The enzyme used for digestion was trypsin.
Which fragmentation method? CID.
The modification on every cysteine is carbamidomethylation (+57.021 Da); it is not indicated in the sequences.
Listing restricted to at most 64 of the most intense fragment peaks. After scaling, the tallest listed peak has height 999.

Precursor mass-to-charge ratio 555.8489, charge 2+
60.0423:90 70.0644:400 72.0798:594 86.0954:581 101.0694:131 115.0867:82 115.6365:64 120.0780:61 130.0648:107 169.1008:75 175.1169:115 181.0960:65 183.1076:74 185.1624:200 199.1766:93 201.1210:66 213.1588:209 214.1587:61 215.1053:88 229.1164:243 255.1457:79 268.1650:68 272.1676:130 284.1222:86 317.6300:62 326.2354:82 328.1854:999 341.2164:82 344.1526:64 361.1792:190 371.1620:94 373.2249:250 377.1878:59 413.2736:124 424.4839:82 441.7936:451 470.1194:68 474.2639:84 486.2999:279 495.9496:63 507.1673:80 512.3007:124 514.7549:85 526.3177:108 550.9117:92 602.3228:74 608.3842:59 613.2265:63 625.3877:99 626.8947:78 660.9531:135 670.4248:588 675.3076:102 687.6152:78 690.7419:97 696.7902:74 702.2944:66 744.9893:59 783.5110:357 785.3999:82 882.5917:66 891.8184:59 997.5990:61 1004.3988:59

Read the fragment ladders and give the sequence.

A precursor at m/z 555.8489 with charge 2+ means a neutral mass of 1109.683 Da.

With water plus a proton (19.018) as the starting point, the y ladder from the C-terminus reads:
y1 175.1169: +156.0991 = R
y2 272.1676: +97.0507 = P
y3 373.2249: +101.0573 = T
y4 486.2999: +113.0750 = L/I
y6 670.4248: +184.1249 = possibly A + L/I
y7 783.5110: +113.0862 = L/I
y8 882.5917: +99.0807 = V
y9 997.5990: +115.0073 = D
Subtracting the last y ion from MH+: 113.09 = L/I

Reading the b ions from the N-terminus, with a proton (1.007) as the start:
b2 229.1164: +228.1091 = possibly D + L/I, or E + V, or M + P
b3 328.1854: +99.0690 = V
b? 625.3877: +297.2023 = a gap of unknown composition

What the steps support is LDVL<184.1249>LTPR; they leave the rest open. I and L are not distinguished.

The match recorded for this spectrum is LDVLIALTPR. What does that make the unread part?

184.1249 = IA (calculated 184.121)
Calculated mass 1109.681 Da; observed 1109.683 Da.

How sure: 99%
Annotated peaks: b3 = 328.1854, immonium V = 72.0798, y6 = 670.4248, immonium L/I = 86.0954, y8++ = 441.7936, immonium P = 70.0644, y7 = 783.5110, y4 = 486.2999, y3 = 373.2249, b2 = 229.1164, int(VL) = 213.1588, int(VL-CO) = 185.1624, y2 = 272.1676, y1 = 175.1169, b6 = 625.3877, y2-NH3 = 255.1457, y8 = 882.5917, a2 = 201.1210, y9 = 997.5990